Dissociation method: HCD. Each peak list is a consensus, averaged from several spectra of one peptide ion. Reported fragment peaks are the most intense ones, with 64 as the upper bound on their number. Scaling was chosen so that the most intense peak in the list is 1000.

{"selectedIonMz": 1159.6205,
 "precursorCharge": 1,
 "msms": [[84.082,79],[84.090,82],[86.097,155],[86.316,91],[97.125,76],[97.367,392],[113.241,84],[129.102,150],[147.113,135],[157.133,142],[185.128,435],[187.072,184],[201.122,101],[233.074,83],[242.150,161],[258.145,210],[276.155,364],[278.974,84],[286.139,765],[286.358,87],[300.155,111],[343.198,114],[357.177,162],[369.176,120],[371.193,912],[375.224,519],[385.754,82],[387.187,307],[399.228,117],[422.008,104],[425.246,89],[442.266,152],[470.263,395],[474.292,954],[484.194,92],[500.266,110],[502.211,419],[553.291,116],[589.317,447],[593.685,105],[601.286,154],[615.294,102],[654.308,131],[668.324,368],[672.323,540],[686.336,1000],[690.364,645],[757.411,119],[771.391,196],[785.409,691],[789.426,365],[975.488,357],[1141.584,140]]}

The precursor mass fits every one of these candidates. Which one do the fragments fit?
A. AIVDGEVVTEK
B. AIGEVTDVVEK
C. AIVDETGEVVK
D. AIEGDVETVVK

B, that is, AIGEVTDVVEK.

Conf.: 0.99
What each peak is:
y(1): 147.113
y(2): 276.155
y(3): 375.224
y(4): 474.292
y(5): 589.317
y(6): 690.364
b(2): 185.128
b(3): 242.150
b(4): 371.193
b(5): 470.263
b(7): 686.336
b(8): 785.409
y(1)-H2O: 129.102
y(2)-H2O: 258.145
b(7)-H2O: 668.324
a(2): 157.133
a(4): 343.198
a(5): 442.266
a(8): 757.411
int(GE): 187.072
int(VT): 201.122
int(GEV): 286.139
int(IGE): 300.155
int(GEVT): 387.187
int(IGEV): 399.228
immonium K-NH3: 84.082
immonium L/I: 86.097